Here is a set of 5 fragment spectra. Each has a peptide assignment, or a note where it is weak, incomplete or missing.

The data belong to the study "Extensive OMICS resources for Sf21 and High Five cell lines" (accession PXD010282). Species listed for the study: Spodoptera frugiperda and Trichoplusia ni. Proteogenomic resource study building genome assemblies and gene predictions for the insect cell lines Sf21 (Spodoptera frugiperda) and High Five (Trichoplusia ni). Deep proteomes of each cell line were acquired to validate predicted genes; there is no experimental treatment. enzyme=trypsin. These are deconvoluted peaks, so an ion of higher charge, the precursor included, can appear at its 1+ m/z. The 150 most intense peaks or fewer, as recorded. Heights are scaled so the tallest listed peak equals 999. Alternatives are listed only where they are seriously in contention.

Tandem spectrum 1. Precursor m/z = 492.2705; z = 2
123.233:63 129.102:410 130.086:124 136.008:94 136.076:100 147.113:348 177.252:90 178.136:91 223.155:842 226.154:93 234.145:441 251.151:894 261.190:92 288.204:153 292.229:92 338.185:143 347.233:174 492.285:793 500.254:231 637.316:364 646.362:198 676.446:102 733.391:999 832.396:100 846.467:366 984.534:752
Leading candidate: HLSPAMLSK
Probability: 99%
Molecular formula: C43H74N12O12S
Precursor mass error: -0.5 ppm
Cleavages seen: 6 of 8
From protein: Nuclear pore complex protein Nup154 (LOC113504413, A0A7E5WNZ7)
Explained peaks: 147.113 -> y1 +K, 234.145 -> y2 +S, 347.233 -> y3 +L, 646.362 -> y6 +PAM, 733.391 -> y7 +S, 846.467 -> y8 +L, 251.151 -> b2 +HL, 338.185 -> b3 +S, 637.316 -> b6 +PAM, 129.102 -> y1-H2O, 130.086 -> y1-NH3, 223.155 -> a2, 500.254 -> int PAMLS

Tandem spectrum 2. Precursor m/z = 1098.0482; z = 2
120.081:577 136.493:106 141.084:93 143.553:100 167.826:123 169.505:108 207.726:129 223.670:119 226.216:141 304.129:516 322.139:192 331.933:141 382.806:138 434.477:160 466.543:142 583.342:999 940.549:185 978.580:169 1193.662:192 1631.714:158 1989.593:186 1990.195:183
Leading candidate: SSFLPYDSTQEPIFPPELK
Probability: 60%
Explained peaks: 583.342 -> y5, 940.549 -> y8 +PIF, 322.139 -> b3 +SSF, 304.129 -> b3-H2O, 120.081 -> F immonium

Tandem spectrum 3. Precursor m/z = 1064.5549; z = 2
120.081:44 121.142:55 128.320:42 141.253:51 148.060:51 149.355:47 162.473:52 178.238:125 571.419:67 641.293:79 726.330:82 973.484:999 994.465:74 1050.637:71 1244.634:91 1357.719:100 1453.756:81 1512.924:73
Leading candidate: LDLSDNLLTAVPQEIEETK
Probability: 60%
Explained peaks: 973.484 -> y8, 1244.634 -> y11 +TAV, 1357.719 -> y12 +L, 1453.756 -> y13-NH3, 726.330 -> int PQEIEE

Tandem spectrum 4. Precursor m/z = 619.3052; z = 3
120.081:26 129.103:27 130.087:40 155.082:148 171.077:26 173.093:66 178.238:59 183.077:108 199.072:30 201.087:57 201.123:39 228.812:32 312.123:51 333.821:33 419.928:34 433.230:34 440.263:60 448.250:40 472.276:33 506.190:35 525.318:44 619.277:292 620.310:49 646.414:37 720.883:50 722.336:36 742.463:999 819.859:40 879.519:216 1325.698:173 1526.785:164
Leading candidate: EAESNM[+15.9949]EAVHPPIFLR
Probability: 90%
Molecular formula: C81H126N22O26S
Precursor mass error: +0.2 ppm
Cleavages seen: 6 of 15
From protein: Ubiquitin conjugation factor E4 A (LOC113498635, A0A7E5W1M8)
Explained peaks: 742.463 -> y6, 879.519 -> y7 +H, 440.263 -> y7 2+, 525.318 -> y9 2+ +AV, 1325.698 -> y11 +M[+15.9949]E, 1526.785 -> y13 +SN, 201.087 -> b2 +EA, 183.077 -> b2-H2O, 312.123 -> b3-H2O, 173.093 -> a2, 120.081 -> F immonium

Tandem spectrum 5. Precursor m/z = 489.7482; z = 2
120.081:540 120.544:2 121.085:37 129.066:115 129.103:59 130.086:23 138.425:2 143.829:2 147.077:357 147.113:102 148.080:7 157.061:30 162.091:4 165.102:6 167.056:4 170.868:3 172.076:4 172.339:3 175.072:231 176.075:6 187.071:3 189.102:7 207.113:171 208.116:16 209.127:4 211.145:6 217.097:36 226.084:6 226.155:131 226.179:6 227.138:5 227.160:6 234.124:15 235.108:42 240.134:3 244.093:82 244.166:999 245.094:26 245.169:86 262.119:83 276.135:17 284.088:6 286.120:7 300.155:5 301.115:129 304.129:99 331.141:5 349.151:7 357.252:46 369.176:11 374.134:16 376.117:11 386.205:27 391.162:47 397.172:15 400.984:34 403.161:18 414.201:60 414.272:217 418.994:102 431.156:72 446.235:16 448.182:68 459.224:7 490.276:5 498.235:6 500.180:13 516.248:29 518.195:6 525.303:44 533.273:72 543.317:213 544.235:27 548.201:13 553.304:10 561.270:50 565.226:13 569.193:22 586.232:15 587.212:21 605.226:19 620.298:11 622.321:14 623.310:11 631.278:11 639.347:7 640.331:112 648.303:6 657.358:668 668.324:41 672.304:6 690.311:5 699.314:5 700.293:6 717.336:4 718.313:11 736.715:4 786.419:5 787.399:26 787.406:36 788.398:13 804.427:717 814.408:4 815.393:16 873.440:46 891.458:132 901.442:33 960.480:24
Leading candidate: SSFNEGLPK
Probability: 99%
Molecular formula: C43H67N11O15
Precursor mass error: +0.0 ppm
Cleavages seen: 8 of 8
Explained peaks: 147.113 -> y1 +K, 244.166 -> y2 +P, 357.252 -> y3 +L, 414.272 -> y4 +G, 543.317 -> y5 +E, 657.358 -> y6 +N, 804.427 -> y7 +F, 891.458 -> y8 +S, 446.235 -> y8 2+, 175.072 -> b2 +SS, 565.226 -> b5 +FNE, 129.103 -> y1-H2O, 130.086 -> y1-NH3, 226.155 -> y2-H2O, 227.138 -> y2-NH3, 525.303 -> y5-H2O, 639.347 -> y6-H2O, 640.331 -> y6-NH3, 786.419 -> y7-H2O, 787.399 -> y7-NH3, 873.440 -> y8-H2O, 157.061 -> b2-H2O, 304.129 -> b3-H2O, 548.201 -> b5-NH3, 605.226 -> b6-NH3, 718.313 -> b7-NH3, 147.077 -> a2, 187.071 -> int EG, 207.113 -> int SF-CO, 211.145 -> int LP, 217.097 -> int SF-H2O, 226.084 -> int NE-H2O, 234.124 -> int FN-CO, 235.108 -> int SF, 244.093 -> int NE, 262.119 -> int FN, 300.155 -> int EGL, 301.115 -> int NEG, 331.141 -> int SFN-H2O, 349.151 -> int SFN, 391.162 -> int FNE, 414.201 -> int NEGL, 448.182 -> int FNEG, 120.081 -> F immonium, 121.085 -> F immonium isotope, 148.080 -> a2 isotope, 176.075 -> b2 isotope, 208.116 -> int SF-CO isotope, 227.160 -> y2-H2O isotope, 245.169 -> y2 isotope, 788.398 -> y7-NH3 isotope